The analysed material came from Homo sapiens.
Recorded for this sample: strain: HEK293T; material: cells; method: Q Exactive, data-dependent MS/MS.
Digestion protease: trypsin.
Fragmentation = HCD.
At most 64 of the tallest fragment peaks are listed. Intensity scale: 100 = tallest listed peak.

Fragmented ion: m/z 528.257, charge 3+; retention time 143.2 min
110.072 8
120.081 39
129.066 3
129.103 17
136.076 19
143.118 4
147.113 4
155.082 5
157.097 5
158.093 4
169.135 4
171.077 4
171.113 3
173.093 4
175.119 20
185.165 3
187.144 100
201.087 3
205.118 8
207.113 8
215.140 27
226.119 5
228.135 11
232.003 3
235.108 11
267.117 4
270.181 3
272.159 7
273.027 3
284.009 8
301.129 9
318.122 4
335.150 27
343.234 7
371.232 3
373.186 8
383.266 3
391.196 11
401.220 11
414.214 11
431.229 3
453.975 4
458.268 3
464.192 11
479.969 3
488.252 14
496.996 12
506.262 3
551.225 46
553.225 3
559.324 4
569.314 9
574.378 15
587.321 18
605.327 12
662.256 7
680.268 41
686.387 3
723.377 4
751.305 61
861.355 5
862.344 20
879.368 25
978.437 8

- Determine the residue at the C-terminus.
  Arginine (R).

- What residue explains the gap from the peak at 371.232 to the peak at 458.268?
  The peaks are 87.036 apart, matching serine (S) with residue mass 87.032.

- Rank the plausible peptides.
  TLGVSFVQAESEC[Carbamidomethyl]R, probability 0.99

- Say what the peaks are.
  - a2+, 187.144
- y6+, 751.305
- y4+, 551.225
- y5+, 680.268
- immonium F, 120.081
- b2+, 215.140
- y2+, 335.150
- y7+, 879.368
- y1+, 175.119
- y7-NH3+, 862.344
- b6-H2O+, 587.321
- int(GV-CO), 129.103
- b6+, 605.327
- int(GVSF), 391.196
- int(VQ), 228.135
- int(SF), 235.108
- y3+, 464.192
- int(SF-CO), 207.113
- y8+, 978.437
- b3+, 272.159
- a4+, 343.234
- y5-H2O+, 662.256
- int(GV), 157.097
- y7-H2O+, 861.355
- y2-NH3+, 318.122
- y1-NH3+, 158.093
- int(LG-CO), 143.118
- int(AE-CO), 173.093
- int(LG), 171.113
- int(AE), 201.087
- b5+, 458.268
- int(LGV), 270.181
- b7-H2O+, 686.387
- b4+, 371.232